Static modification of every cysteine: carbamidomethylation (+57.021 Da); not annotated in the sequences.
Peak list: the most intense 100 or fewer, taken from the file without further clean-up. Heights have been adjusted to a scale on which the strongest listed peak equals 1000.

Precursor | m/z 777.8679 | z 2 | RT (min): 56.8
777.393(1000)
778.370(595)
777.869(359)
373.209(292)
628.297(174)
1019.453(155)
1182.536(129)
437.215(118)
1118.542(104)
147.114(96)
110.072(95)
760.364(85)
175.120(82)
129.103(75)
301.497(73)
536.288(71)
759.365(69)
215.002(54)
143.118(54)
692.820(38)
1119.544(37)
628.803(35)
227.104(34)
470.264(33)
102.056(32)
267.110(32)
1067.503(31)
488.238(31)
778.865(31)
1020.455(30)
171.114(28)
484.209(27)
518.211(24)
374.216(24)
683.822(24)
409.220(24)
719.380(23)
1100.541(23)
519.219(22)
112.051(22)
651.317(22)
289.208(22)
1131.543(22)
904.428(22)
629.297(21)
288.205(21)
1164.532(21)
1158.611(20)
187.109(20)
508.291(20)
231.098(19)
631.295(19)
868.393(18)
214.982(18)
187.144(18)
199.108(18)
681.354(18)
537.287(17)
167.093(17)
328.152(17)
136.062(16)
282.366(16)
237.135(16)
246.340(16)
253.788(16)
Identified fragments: 147.114 -> y1; 373.209 -> y3; 488.238 -> y4; 904.428 -> y8; 1019.453 -> y9; 1118.542 -> y10; 628.297 -> y11++; 692.820 -> y12++; 171.114 -> b2; 437.215 -> b4; 536.288 -> b5; 651.317 -> b6; 1067.503 -> b10; 1182.536 -> b11; 129.103 -> y1-H2O; 683.822 -> y12-H2O++; 1164.532 -> b11-H2O; 631.295 -> b12-H2O++; 143.118 -> a2; 409.220 -> a4; 508.291 -> a5; 777.869 -> parent++; 199.108 -> internal PE-CO; 227.104 -> internal PE; 237.135 -> internal HV; 267.110 -> internal EH; 102.056 -> imm(E); 110.072 -> imm(H); 374.216 -> y3 iso1; 537.287 -> b5 iso1; 628.803 -> y11++ iso1; 778.370 -> parent++ iso1; 778.865 -> parent++ iso2; 1020.455 -> y9 iso1; 1119.544 -> y10 iso1
First choice: AVEHVN(+0.98)SSLEDPEK (confident, 99%)
Modifications: deamidation on N6 | Theoretical neutral mass: 1553.7209 Da | Precursor mass error: +0.2 ppm | Explained intensity: 61% | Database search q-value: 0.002 | Order taken from the database: A1-V2, S7-E10, P12-E13

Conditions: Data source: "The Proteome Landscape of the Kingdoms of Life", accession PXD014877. Experimental condition: organism: Gallus gallus; fraction: high-pH fraction 7. Protease used: trypsin. The instrument in this experiment was Q Exactive; ions were fragmented by HCD.